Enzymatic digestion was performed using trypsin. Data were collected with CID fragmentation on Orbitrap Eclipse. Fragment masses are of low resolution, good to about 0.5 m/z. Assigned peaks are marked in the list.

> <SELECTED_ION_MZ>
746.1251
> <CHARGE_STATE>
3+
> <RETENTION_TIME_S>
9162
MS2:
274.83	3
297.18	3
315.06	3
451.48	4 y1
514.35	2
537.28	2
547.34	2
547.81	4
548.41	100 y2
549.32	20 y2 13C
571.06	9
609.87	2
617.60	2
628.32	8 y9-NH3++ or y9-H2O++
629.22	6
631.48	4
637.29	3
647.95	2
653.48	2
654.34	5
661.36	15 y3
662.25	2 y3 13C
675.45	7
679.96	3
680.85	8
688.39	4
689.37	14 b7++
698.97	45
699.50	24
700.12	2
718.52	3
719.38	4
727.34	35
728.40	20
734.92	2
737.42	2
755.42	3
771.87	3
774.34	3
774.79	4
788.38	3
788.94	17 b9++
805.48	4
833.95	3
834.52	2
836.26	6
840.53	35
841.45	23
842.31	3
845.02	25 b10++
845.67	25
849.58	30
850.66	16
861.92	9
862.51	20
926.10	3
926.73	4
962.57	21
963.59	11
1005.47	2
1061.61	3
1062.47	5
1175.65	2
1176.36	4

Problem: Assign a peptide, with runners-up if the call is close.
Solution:
* (tmtpro)-RK(tmtpro)AEADPQAIPK(tmtpro) [0.95]

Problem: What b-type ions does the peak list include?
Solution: b7, b9 and b10.